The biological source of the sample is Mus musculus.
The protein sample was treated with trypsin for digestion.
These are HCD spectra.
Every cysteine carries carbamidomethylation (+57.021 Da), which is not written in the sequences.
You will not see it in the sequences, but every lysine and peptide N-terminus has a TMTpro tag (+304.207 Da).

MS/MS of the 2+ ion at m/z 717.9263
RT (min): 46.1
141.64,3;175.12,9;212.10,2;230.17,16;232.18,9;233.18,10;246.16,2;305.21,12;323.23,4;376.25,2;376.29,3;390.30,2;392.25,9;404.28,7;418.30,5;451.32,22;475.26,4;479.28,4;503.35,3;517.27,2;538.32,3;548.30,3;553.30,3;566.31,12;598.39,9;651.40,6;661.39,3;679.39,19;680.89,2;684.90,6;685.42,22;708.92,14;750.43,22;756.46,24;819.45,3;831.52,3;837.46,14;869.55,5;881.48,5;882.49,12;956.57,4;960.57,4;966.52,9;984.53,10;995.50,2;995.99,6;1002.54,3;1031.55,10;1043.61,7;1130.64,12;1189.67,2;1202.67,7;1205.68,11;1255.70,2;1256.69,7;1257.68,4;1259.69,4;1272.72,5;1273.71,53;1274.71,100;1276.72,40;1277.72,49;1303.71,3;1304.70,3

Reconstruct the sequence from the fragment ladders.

Neutral precursor mass: 1433.838 Da, from m/z 717.9263 at charge 2+.

Reading the y ions from the C-terminus, with water plus a proton (19.018) as the start:
y1 451.32: +432.30 = K(+304.21)
y2 598.39: +147.07 = F
y3 685.42: +87.03 = S
y4 756.46: +71.04 = A
y5 869.55: +113.09 = L/I
y6 956.57: +87.02 = S
y7 1043.61: +87.04 = S
Gap from the last y ion to MH+: 391.24 = S with the terminal +304.21

b ions in order from the N-terminus, measured from a proton (1.007):
b1 392.25: +391.24 = S with the terminal +304.21
b2 479.28: +87.03 = S
b3 566.31: +87.03 = S
b4 679.39: +113.08 = L/I
b5 750.43: +71.04 = A
b6 837.46: +87.03 = S
b7 984.53: +147.07 = F
The gap from the last b ion to the whole peptide (MH+, less water) is 432.30, which corresponds to K(+304.21)

Answer: the peptide is SSSIASFK, with calculated mass 1433.838 Da. The ladders do not distinguish L from I.

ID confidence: very strong, 99%
Peak annotations: 305.21 is cleaved tag, 392.25 is b1, 451.32 is y1, 479.28 is b2, 538.32 is a3, 548.30 is b3-H2O, 566.31 is b3, 598.39 is y2, 651.40 is a4, 661.39 is b4-H2O, 679.39 is b4, 685.42 is y3, 708.92 is precursor-H2O++, 750.43 is b5, 756.46 is y4, 819.45 is b6-H2O, 837.46 is b6, 869.55 is y5, 956.57 is y6, 966.52 is b7-H2O, 984.53 is b7, 1043.61 is y7